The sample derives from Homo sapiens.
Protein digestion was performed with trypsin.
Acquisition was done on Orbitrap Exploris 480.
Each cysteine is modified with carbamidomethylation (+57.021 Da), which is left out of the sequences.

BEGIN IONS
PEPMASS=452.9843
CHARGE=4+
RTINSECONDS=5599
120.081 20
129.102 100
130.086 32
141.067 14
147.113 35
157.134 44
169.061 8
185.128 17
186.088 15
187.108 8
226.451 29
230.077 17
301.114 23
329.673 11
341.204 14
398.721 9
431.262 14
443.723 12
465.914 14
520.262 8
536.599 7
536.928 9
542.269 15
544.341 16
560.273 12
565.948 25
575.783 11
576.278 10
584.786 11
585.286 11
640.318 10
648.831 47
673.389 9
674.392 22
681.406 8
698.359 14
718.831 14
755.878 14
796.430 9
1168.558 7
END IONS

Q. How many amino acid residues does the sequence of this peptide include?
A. Number of residues: 16.

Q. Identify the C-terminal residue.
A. Lysine, K.

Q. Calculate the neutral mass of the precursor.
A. Take the m/z, subtract 1.00728, multiply what remains by 4, and you get 1807.908 Da.

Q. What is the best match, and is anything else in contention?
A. LANDVKENEDHLNGLK
Assignment confidence: confident
Not ruled out: n/a

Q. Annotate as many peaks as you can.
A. 129.102 is y1-H2O | 130.086 is y1-NH3 | 147.113 is y1 | 157.134 is a2 | 185.128 is b2 | 186.088 is int. AN | 230.077 is int. ND | 301.114 is int. AND | 341.204 is y6^2 | 398.721 is y7^2 | 431.262 is y4 | 465.914 is y12^3 | 520.262 is y9^2 | 542.269 is y14^3 | 544.341 is y5 | 565.948 is y15^3 | 575.783 is y10-H2O^2 | 584.786 is y10^2 | 585.286 is y10^2 isotope | 640.318 is y11-NH3^2 | 648.831 is y11^2 | 681.406 is y6 | 698.359 is y12^2 | 755.878 is y13^2 | 796.430 is y7 | 1168.558 is y10

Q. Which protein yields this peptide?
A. Laminin subunit alpha-2 (LAMA2, P24043), residues 1984 to 1999.